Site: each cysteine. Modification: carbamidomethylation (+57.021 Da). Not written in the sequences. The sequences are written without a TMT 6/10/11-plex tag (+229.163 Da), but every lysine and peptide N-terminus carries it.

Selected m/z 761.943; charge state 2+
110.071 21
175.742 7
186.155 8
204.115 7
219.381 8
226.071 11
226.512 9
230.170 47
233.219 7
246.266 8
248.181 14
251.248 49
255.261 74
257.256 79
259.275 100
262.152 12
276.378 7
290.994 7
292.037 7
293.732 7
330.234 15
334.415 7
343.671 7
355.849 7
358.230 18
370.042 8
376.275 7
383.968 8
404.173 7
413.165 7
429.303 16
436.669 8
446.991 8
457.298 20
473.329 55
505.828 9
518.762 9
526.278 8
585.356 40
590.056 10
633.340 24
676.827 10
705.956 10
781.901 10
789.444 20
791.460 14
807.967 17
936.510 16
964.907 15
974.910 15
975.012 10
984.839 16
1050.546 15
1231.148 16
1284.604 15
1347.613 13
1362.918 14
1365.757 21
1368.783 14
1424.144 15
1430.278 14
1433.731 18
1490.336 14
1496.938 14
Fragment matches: 230.170 is intact tag, 330.234 is a2, 358.230 is b2, 376.275 is y1, 429.303 is a3, 457.298 is b3, 473.329 is y2, 585.356 is b4, 789.444 is b6, 791.460 is y5, 936.510 is b7, 1050.546 is b8
Match: GAVQFGFNPK [near certain]
Modifications: only the fixed ones
Share of listed intensity explained: 25%
Neutral mass: 1521.871 Da

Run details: Sampled organism(s): Mytilus galloprovincialis. Experimental condition: run type: fraction series; material: gills; mixed conditions: control, solvent control (acetone) and TDCPP 10 µg/L at 7 and 28 days; extract: high pH reversed-phase peptide fraction; fraction: fraction 8. Protease used: trypsin. The instrument was LTQ Orbitrap Elite.